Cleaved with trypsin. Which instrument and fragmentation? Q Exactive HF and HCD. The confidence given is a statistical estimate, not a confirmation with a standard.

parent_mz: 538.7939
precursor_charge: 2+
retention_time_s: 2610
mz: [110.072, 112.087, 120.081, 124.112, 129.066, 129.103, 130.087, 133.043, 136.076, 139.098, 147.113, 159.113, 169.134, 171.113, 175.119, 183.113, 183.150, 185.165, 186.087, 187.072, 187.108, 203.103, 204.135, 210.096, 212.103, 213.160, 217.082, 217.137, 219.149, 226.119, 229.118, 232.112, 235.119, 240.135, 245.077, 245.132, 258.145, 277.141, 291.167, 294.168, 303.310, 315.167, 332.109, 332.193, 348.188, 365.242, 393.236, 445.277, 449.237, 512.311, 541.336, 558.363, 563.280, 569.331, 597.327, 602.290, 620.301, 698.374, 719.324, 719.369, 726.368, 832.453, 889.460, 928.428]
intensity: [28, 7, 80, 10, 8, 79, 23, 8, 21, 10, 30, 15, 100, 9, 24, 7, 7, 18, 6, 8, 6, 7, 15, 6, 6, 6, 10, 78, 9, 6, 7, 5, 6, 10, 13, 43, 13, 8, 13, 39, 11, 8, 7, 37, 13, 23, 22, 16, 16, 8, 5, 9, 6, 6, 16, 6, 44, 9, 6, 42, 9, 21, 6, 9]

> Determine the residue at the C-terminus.
That is lysine (K).

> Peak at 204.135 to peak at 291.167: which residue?
Observed 87.032, residue mass 87.032, matched to serine (S).

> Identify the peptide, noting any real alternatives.
LMIVGNTGSGK
Est. probability: 0.99

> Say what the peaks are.
129.103 (y1-H2O), 217.137 (a2), 620.301 (y7), 245.132 (b2), 719.369 (y8), 147.113 (y1), 130.087 (y1-NH3), 832.453 (y9), 449.237 (y5), 204.135 (y2), 348.188 (y4), 291.167 (y3), 602.290 (y7-H2O), 563.280 (y6), 187.108 (y2-NH3)
Probably mixed in: RHVFGESDELIGQK (3+), giving 294.168 (b2), 332.193 (y3), 393.236 (b3), 445.277 (y4), 558.363 (y5), 597.327 (b5), 726.368 (b6), 889.460 (y8), 928.428 (b8)